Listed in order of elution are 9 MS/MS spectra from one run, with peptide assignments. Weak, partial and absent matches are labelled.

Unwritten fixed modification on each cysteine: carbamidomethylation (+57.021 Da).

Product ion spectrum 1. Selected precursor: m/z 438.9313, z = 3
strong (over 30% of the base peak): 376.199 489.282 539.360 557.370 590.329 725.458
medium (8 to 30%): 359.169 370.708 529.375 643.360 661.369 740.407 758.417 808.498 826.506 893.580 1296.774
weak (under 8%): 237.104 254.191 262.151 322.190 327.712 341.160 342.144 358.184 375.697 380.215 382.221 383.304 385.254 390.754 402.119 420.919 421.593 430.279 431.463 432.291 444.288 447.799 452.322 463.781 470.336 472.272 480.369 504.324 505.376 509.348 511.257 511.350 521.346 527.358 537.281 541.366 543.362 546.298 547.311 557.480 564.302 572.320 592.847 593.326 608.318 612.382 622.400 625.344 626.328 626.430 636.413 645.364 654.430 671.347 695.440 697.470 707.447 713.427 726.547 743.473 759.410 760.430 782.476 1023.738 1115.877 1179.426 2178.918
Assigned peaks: none made
Sequence: no reliable match

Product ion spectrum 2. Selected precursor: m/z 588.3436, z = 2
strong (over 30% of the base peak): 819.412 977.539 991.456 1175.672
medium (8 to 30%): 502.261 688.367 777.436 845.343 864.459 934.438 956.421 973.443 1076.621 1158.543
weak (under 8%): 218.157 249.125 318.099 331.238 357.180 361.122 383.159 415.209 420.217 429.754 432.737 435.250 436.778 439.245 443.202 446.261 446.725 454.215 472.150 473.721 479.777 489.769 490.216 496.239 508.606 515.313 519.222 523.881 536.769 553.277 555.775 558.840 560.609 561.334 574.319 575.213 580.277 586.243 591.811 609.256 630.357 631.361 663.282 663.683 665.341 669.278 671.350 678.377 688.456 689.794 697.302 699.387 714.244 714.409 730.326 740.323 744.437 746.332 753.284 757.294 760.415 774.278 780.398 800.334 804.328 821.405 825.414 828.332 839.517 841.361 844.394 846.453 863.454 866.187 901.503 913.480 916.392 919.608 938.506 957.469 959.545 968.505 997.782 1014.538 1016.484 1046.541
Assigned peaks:
* 502.261 = y4
* 630.357 = y5
* 777.436 = y6
* 864.459 = y7
* 432.737 = y7 2+
* 977.539 = y8
* 1076.621 = y9
* 846.453 = y7-H2O
* 959.545 = y8-H2O
Sequence: VVISFKPETR
Confidence: 85%
Molecular formula: C54H90N14O15; Calculated monoisotopic mass: 1174.6710 Da; Residues the ladder does not order: P7-R10

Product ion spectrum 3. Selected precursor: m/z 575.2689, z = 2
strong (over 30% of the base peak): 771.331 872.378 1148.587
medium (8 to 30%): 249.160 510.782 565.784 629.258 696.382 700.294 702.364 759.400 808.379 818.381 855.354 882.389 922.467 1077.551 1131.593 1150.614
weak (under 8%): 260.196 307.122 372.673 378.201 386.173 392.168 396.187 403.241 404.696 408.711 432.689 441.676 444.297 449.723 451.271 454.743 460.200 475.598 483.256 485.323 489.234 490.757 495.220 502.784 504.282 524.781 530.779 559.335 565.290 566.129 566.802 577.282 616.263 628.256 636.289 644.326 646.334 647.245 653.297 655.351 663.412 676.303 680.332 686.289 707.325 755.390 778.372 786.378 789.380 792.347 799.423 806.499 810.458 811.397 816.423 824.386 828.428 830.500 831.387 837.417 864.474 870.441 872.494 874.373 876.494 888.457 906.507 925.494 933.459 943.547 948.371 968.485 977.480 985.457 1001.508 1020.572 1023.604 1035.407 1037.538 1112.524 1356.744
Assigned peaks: none made
Sequence: no confident match
Several fragments fit a peptide of similar m/z: YLTAACM(+15.99)FR, charge 2, m/z 574.77; its peaks: b3 378.201, y4 629.258, y5 700.294, y6 771.331, y7 872.378, y8 985.457

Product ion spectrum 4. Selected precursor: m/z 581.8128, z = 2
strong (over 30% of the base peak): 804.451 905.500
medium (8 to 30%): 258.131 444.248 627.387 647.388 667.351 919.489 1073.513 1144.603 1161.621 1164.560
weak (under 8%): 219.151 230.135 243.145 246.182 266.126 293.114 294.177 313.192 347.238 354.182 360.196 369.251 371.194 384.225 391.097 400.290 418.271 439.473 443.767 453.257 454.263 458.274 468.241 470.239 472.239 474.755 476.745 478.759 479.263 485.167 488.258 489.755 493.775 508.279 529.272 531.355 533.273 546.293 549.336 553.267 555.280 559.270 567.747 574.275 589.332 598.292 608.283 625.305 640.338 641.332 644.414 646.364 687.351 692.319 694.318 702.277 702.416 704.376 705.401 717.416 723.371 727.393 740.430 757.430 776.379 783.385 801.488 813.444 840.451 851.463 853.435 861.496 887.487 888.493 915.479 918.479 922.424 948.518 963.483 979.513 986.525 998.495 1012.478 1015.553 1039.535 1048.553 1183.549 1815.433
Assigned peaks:
* 246.182 = y2
* 347.238 = y3
* 418.271 = y4
* 531.355 = y5
* 717.416 = y7
* 804.451 = y8
* 905.500 = y9
* 453.257 = y9 2+
* 546.293 = y10 2+
* 887.487 = y9-H2O
* 444.248 = y9-H2O 2+
* 998.495 = b10-H2O
* 371.194 = int. ADLA
Sequence: AWTSADLATVK
Confidence: 95%
Molecular formula: C52H83N13O17; Calculated monoisotopic mass: 1161.6030 Da; Source protein: Dynein-1, subspecies f (L914_13815, W2KQW1); Protein positions: 27-37; Residues the ladder does not order: A5-D6, V10-K11
Apparently also in the isolation window: VDM(+15.99)VIESVVR, charge 2, m/z 581.81; its peaks: y5 589.332, y6 702.416, y7 801.488, y8 948.518

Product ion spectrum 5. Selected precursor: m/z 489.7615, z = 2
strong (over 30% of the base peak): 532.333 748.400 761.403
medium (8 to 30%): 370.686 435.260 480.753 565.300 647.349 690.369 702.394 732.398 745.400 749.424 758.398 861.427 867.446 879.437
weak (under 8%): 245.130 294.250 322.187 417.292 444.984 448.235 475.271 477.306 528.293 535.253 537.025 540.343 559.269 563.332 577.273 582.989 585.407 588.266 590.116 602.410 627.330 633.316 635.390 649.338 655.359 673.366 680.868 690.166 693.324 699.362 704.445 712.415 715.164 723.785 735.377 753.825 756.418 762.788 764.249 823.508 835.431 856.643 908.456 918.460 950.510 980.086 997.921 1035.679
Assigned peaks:
* 322.187 = y2
* 647.349 = y5
* 748.400 = y6
* 879.437 = y7
* 861.427 = y7-H2O
* 480.753 = precursor-H2O 2+
Sequence: VMTDPIFR
Confidence: 90%
Molecular formula: C44H71N11O12S; Calculated monoisotopic mass: 977.5004 Da; Source protein: DnaJ subfamily C member 13 (AM587_10012334, A0A0W8DTD0); Protein positions: 178-185; Residues the ladder does not order: D4-I6, F7-R8

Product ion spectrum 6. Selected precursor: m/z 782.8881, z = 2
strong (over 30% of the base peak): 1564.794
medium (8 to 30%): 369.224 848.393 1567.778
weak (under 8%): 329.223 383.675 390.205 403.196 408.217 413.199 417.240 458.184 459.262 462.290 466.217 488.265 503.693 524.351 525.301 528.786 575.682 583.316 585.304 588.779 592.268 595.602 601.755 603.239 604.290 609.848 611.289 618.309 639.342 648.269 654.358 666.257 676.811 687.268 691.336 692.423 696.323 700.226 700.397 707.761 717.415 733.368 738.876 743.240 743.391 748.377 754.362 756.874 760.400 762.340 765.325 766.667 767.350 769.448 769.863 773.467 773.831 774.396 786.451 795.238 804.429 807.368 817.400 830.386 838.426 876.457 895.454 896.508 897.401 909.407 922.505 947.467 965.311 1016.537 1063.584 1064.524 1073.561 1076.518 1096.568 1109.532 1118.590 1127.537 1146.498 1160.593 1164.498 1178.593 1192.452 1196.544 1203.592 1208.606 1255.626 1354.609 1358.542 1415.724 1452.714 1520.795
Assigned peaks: none made
Sequence: no confident match

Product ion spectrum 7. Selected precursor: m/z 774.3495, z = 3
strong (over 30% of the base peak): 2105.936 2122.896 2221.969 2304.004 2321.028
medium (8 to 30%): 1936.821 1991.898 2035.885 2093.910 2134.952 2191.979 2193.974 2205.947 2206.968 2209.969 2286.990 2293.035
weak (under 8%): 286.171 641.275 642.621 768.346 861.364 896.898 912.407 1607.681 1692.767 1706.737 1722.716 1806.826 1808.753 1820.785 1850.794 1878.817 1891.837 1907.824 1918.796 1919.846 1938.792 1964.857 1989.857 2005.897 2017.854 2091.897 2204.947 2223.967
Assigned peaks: none made
Sequence: none found

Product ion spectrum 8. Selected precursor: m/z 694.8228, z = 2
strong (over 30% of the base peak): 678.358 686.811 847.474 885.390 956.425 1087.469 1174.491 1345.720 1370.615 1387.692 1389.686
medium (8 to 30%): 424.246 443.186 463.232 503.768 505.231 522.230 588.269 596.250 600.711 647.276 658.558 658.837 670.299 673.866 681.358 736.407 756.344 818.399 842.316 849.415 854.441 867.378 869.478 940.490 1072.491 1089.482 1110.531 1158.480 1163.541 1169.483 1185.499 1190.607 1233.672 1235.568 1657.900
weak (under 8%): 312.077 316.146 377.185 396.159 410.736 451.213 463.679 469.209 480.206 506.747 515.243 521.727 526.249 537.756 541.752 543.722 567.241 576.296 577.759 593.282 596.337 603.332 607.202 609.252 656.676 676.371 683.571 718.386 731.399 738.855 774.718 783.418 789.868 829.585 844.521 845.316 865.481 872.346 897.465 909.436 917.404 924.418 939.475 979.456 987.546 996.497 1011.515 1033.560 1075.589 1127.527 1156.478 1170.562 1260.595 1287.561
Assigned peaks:
* 593.282 = y4
* 756.344 = y5
* 885.390 = y6
* 956.425 = y7
* 1087.469 = y8
* 1174.491 = y9
* 1287.561 = y10
* 867.378 = y6-H2O
* 1156.478 = y9-H2O
Sequence: TLSMAEYMEWK
Confidence: 95%
Molecular formula: C62H93N13O19S2; Calculated monoisotopic mass: 1387.6152 Da; Residues the ladder does not order: M8-K11

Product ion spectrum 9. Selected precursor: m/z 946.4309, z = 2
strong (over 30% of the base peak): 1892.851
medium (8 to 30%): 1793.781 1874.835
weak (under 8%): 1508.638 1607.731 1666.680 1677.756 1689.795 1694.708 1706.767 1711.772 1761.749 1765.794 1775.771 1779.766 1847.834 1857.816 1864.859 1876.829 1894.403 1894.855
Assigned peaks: none made
Sequence: none found

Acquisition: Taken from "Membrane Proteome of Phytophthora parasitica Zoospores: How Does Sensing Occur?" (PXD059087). Species: Phytophthora nicotianae. The sample: material: zoospore flagella membrane fraction; time: zoospore stage; medium: V8 liquid medium, then 2% water agar for 7 days, zoospores released in water; extract: membrane-enriched (Mem-PER), SDS-PAGE gel band in-gel tryptic digest. The proteins underwent trypsin digestion. Tandem mass spectra were obtained on timsTOF Pro.